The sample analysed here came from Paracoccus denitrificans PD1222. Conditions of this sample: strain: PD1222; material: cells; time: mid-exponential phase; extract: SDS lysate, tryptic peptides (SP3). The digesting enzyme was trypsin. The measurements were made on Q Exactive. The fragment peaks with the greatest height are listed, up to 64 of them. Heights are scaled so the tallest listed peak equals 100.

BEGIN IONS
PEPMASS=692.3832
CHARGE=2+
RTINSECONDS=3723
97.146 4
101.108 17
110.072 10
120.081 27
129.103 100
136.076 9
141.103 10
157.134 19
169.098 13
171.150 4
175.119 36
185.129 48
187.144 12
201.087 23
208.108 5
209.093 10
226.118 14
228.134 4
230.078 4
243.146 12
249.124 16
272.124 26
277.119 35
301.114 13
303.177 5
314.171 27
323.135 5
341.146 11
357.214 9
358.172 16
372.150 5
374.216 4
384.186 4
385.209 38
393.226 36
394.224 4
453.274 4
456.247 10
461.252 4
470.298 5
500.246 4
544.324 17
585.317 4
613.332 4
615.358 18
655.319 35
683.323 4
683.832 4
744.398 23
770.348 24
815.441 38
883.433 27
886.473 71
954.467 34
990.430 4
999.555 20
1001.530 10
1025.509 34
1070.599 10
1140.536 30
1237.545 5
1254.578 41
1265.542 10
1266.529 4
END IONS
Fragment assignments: y1 175.119 | y3 303.177 | y4 374.216 | y6 544.324 | y7 615.358 | y8 744.398 | y9 815.441 | y10 886.473 | y11 999.555 | y12 1070.599 | b2 185.129 | b3 314.171 | b4 385.209 | a2 157.134 | a4 357.214 | internal AEA 272.124
Call: LAEAIAAEAGLAGAR (prob. 99%)
Precursor mass error: +0.1 ppm | Bonds covered: 11 of 14 | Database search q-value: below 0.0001 | From protein: HI0933 family protein (Pden_1232, A1B1E3) | Position in protein: 296-310 | Measured neutral mass: 1382.752 Da | Order taken from the database: L1-A2, G10-L11, G13-A14
Probable second peptide in the scan: KNDAALDFDFAR (2+), giving b2 243.146 | b3 358.172 | y3 393.226 | b5 500.246 | b6 613.332 | y5 655.319 | y6 770.348 | y7 883.433 | y8 954.467 | y9 1025.509 | y10 1140.536 | y11 1254.578